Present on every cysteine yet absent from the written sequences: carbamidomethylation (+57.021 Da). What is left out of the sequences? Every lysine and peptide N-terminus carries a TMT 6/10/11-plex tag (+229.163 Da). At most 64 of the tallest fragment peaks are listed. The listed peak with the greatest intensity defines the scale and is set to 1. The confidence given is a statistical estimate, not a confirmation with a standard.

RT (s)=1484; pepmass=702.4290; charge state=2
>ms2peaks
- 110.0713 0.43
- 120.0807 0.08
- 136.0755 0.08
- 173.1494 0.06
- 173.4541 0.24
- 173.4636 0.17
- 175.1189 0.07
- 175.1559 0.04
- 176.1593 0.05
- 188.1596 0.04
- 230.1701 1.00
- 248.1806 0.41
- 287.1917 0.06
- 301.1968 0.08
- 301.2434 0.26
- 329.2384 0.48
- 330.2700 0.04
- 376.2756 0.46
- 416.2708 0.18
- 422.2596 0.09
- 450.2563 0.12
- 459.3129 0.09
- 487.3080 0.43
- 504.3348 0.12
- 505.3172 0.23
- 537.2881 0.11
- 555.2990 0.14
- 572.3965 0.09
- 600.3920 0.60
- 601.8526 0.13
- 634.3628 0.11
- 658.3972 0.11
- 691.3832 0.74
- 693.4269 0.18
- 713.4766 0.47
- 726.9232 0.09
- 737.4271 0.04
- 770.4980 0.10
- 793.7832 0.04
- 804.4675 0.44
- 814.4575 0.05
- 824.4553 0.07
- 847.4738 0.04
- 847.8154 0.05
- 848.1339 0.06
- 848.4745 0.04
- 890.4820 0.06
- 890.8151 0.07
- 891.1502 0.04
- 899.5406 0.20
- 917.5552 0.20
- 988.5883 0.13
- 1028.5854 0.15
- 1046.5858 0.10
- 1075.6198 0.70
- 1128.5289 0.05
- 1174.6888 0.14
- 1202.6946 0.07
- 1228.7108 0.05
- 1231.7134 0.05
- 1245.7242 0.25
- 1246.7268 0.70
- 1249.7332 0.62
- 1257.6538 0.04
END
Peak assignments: y1 (376.2756); y2 (505.3172); y3 (634.3628); y4 (691.3832); y5 (804.4675); y6 (917.5552); y7 (988.5883); y8 (1075.6198); b1 (329.2384); b2 (416.2708); b3 (487.3080); b4 (600.3920); b5 (713.4766); b6 (770.4980); b7 (899.5406); b8 (1028.5854); a1 (301.2434); a3 (459.3129); a4 (572.3965); precursor-H2O++ (693.4269); whole tag (230.1701)
Candidate: VSALIGEEK (almost certain)
Modifications: only the fixed ones; Formula: C57[13C]8H112N12[15N]2O19; Monoisotopic mass: 1402.8437 Da; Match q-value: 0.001; Organism: Homo sapiens; Precursor neutral mass: 1402.843 Da; Peptide ends: one end was not made by the enzyme; Residues whose order the peaks leave open: none

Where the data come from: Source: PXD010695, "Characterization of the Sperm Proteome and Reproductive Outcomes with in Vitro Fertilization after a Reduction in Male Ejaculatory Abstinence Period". Species sampled: Homo sapiens. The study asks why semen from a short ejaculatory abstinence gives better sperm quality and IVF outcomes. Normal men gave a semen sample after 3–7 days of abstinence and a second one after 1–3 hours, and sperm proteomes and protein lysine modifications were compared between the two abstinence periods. The sample: material: sperm from semen; clinical group: normal. Proteolysis: trypsin. Instrument and fragmentation method: Orbitrap Fusion, HCD.